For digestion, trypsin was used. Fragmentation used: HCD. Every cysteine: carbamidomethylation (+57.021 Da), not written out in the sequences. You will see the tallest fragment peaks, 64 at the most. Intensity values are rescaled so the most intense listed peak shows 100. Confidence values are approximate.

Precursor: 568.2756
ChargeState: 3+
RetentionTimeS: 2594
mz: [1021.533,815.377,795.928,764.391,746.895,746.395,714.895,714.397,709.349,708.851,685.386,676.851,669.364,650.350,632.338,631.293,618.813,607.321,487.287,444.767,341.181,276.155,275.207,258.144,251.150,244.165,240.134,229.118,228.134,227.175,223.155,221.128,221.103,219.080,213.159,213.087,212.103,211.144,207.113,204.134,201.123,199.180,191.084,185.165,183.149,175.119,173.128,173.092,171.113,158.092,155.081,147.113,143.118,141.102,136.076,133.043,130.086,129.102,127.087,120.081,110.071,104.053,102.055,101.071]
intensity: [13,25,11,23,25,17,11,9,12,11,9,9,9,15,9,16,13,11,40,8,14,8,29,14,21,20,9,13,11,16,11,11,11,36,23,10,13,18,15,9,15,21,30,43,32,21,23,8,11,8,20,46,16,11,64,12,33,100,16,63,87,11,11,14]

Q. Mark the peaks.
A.
  147.113 y1 +K
  275.207 y2 +K
  487.287 y4 +PD
  650.350 y5 +Y
  764.391 y6 +N
  1021.533 y9 +GSI
  618.813 y12++ +GSA
  219.080 b2 +M[Oxidation]A
  129.102 y1-H2O
  130.086 y1-NH3
  632.338 y5-H2O
  155.081 b2-CH4SO
  191.084 a2
  240.134 int GSI-H2O
  258.144 int GSI
  341.181 int PDK
  104.053 immonium M
  120.081 immonium F
  136.076 immonium Y

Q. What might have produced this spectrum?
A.
* M[Oxidation]ATFGSAGSINYPDKK (confidence 99%)

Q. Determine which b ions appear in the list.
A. b2.